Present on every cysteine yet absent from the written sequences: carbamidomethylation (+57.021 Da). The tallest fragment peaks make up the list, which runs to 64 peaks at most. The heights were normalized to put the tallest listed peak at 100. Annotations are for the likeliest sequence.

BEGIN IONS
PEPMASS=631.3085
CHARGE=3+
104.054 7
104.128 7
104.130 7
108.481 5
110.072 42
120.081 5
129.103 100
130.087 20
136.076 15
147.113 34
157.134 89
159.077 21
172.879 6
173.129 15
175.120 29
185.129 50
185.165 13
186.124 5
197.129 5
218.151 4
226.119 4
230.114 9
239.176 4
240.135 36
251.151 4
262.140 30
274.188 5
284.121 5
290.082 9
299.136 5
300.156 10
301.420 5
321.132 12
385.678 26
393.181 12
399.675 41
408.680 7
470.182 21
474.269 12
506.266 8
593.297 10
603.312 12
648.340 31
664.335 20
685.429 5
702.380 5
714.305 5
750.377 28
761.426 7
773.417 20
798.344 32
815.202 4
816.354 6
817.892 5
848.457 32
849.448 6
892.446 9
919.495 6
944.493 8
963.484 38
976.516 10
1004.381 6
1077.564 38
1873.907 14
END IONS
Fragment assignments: 147.113 y1+, 262.140 y2+, 393.181 y3+, 506.266 y4+, 593.297 y5+, 664.335 y6+, 892.446 y8+, 963.484 y9+, 817.892 y14++, 816.354 b6+, 408.680 b6++, 750.377 b13++, 129.103 y1-H2O+, 130.087 y1-NH3+, 240.135 b2-H2O+, 798.344 b6-H2O+, 399.675 b6-H2O++, 300.156 int(LAD), 104.054 imm(M), 110.072 imm(H), 136.076 imm(Y)
Peptide call: EKEEYHLADLASLMDK
Probability correct: 99%
Also possible: n/a
Modifications: none; Chemical formula: C82H130N20O29S; Theoretical neutral mass: 1890.9033 Da; Precursor error: +0.2 ppm; Share of listed intensity explained: 46%; Cleavages seen: 10 of 15; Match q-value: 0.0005; Protein match: Small ribosomal subunit protein mS27 (Mrps27, Q8BK72); Protein's organism: Mus musculus; Stretches of unproven order: E1-K2, E3-H6, D9-L10

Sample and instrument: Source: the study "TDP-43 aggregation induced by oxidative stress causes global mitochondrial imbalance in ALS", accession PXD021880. Species sampled: Mus musculus. Proteins were subjected to digestion with trypsin. Tandem mass spectra were obtained on Q Exactive HF. Fragments with a clear isotope pattern were recalculated as singly charged ions.